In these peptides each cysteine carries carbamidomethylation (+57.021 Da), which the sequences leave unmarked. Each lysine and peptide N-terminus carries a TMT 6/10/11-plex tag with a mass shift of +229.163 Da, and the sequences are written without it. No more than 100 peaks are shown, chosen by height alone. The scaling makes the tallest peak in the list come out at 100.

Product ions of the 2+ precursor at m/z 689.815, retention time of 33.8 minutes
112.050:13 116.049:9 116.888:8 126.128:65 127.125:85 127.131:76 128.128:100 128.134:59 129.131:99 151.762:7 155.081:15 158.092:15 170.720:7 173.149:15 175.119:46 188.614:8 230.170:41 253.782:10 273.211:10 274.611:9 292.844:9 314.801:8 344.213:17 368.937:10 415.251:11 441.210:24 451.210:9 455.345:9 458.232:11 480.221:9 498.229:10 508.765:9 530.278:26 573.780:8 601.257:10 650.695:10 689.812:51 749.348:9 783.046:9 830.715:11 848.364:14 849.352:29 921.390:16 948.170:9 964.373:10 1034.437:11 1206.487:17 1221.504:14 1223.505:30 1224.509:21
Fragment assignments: 175.12 [y1], 458.23 [y4], 849.35 [y8], 964.37 [y9], 344.21 [b1], 415.25 [b2], 530.28 [b3], 921.39 [b7], 158.09 [y1-NH3], 441.21 [y4-NH3], 498.23 [y5-NH3], 689.81 [p^2+], 230.17 [whole tag], 126.13 [reporter ion], 127.13 [reporter ion], 127.13 [reporter ion], 128.13 [reporter ion], 128.13 [reporter ion], 129.13 [reporter ion]
Rank 1: NADCSSGPGQ[Deamidated]R 95%
Modified residues: deamidation on Q10
Share of listed intensity explained: 69%
Bonds covered: 5 of 10
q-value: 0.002
Protein match: Cancer-related nucleoside-triphosphatase (NTPCR, Q9BSD7)
Residues: 98-108
Protein's organism: Homo sapiens
Precursor neutral mass: 1377.615 Da
Order not shown by the fragments: C4-G7, P8-Q10

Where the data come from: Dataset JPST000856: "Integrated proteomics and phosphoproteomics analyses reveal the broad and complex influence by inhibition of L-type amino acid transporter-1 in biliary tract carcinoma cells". The origin of the sample is Homo sapiens. Conditions of this sample: strain: HuCCT1; material: biliary tract cancer cells; extract: whole proteome. The peptides come from proteins digested with trypsin. Measurements were performed with Q Exactive as the instrument.